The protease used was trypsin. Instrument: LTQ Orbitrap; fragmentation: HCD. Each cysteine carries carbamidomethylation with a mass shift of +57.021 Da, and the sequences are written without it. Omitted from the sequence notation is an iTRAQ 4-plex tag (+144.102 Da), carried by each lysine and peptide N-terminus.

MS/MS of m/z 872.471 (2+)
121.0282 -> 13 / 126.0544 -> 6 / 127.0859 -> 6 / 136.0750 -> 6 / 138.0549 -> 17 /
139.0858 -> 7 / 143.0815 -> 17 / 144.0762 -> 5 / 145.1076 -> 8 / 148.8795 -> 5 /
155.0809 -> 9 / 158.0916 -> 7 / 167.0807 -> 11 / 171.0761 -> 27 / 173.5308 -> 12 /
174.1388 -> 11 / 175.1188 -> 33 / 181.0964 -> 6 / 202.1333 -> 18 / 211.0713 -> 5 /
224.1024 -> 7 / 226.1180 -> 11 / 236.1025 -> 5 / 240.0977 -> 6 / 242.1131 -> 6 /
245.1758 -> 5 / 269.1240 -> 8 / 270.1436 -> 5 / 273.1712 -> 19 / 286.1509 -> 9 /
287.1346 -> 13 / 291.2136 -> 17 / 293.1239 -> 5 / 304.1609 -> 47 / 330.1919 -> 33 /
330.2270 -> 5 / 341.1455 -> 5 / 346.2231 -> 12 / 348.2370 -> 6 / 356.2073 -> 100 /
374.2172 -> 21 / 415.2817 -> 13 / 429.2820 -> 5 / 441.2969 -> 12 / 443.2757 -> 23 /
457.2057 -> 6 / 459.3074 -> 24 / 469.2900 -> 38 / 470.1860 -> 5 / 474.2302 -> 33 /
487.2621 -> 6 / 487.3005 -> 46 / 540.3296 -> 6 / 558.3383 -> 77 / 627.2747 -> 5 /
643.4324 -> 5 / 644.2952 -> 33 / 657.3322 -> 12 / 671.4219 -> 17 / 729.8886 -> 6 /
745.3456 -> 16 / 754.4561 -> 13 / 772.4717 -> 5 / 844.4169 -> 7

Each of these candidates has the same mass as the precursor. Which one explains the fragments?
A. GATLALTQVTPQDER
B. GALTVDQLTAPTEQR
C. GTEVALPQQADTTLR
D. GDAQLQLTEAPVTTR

GATLALTQVTPQDER (A).

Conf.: high
Fragment annotation: y1 (175.1188), y2 (304.1609), y5 (644.2952), y6 (745.3456), y7 (844.4169), b1 (202.1333), b2 (273.1712), b3 (374.2172), b4 (487.3005), b5 (558.3383), b6 (671.4219), b7 (772.4717), y1-NH3 (158.0916), y2-H2O (286.1509), y2-NH3 (287.1346), y5-NH3 (627.2747), b3-H2O (356.2073), b4-H2O (469.2900), b5-H2O (540.3296), b7-H2O (754.4561), a1 (174.1388), a2 (245.1758), a3 (346.2231), a4 (459.3074), PQ internal (226.1180), PQD internal (341.1455), PQDE internal (470.1860)